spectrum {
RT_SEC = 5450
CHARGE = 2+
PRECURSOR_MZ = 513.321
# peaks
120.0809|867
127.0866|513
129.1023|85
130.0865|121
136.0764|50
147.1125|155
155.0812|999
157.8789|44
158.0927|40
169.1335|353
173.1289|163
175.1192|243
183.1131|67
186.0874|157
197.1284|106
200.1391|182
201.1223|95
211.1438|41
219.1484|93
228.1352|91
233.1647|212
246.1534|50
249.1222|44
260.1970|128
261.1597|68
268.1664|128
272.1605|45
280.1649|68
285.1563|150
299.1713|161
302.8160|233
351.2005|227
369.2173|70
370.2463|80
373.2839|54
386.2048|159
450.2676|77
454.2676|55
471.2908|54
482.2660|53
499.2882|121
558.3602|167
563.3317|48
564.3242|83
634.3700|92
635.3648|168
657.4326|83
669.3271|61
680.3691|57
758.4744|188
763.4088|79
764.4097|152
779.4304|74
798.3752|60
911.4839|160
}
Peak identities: [(147.1125, "y1 +K"), (260.1970, "y2 +I"), (373.2839, "y3 +I"), (558.3602, "y5 +AN"), (657.4326, "y6 +V"), (758.4744, "y7 +T"), (155.0812, "b2 +(+26.02)-AG"), (268.1664, "b3 +L"), (369.2173, "b4 +T"), (129.1023, "y1-H2O"), (130.0865, "y1-NH3"), (351.2005, "b4-H2O"), (450.2676, "b5-H2O"), (127.0866, "a2"), (272.1605, "int(GLT)"), (285.1563, "int(VAN)"), (299.1713, "int(ANI)"), (386.2048, "int(TVAN)")]
Candidate: (+26.02)-AGLTVANIIK (fairly confident)
Calculated mass: 1024.6281 Da | Cleavages seen: 7 of 9 | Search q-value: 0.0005 | Protein match: Endoribonuclease (tdcF, B4F2L9) | Position in protein: 65-74 | Protein's organism: Proteus mirabilis | Precursor neutral mass: 1024.627 Da | Order not shown by the fragments: A1-G2, A6-N7

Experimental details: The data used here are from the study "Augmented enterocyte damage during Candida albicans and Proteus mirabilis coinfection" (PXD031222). The study covers Candida albicans and Proteus mirabilis HI4320. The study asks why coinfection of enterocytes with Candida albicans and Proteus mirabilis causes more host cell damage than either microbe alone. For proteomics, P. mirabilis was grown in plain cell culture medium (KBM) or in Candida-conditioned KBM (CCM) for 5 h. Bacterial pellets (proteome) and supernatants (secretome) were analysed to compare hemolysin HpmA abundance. Sample conditions: strain: HI4320; medium: KBM cell culture medium; treatment: none (unconditioned medium); time: 5 h. Digestion: trypsin. Spectrometer: Q Exactive HF.